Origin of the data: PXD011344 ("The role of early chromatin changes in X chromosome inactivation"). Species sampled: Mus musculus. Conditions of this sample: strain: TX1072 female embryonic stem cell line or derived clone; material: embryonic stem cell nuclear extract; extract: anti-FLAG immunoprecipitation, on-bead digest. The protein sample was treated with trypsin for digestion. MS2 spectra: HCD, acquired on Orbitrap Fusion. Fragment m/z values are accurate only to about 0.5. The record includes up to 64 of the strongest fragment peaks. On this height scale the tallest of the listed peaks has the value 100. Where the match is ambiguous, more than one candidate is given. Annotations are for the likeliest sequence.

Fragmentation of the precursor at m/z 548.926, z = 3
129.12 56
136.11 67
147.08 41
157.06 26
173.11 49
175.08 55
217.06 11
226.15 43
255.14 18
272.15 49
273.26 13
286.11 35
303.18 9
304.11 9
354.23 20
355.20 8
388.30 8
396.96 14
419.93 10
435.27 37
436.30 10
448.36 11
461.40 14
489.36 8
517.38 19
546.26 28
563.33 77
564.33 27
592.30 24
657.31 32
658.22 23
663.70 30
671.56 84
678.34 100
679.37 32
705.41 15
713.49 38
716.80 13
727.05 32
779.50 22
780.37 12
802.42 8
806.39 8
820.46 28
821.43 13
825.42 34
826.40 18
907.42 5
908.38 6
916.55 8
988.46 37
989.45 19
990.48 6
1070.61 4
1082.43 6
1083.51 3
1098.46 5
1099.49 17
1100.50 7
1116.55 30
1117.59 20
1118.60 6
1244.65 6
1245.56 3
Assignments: y5 678.34, y10²⁺ 671.56, y4 563.33, immonium Y 136.11, b2 or y1 175.08, y2 272.15, a2 147.08, y7 988.46, y3 435.27, b3-H2O 286.11, y6 825.42, b6 657.31, y5 isotope 679.37, b12-H2O²⁺ or y11-H2O²⁺ 727.05, y8 1116.55, y4-NH3 546.26, b7 820.46, y4 isotope 564.33, b2-H2O or y1-H2O 157.06, y12²⁺ 779.50, y8 isotope 1117.59, y7 isotope 989.45, y2-NH3 255.14, y6 isotope 826.40, y8-NH3 1099.49, b7 isotope 821.43, y3 isotope 436.30, b7-H2O 802.42, y8-NH3 isotope 1100.50, b9 1082.43, y9 1244.65, y8-H2O 1098.46, b9 isotope 1083.51, y9 isotope 1245.56
Interpretation: SSEPKQYFDQYPR
Reliability: very high, 99%
Modifications: none | Formula: C74H105N19O24 | Theoretical neutral mass: 1643.7580 Da | Intensity explained: 67% | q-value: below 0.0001 | From protein: Tight junction protein 1 (Tjp1, P39447) | Organism: Mus musculus | Precursor neutral mass: 1643.756 Da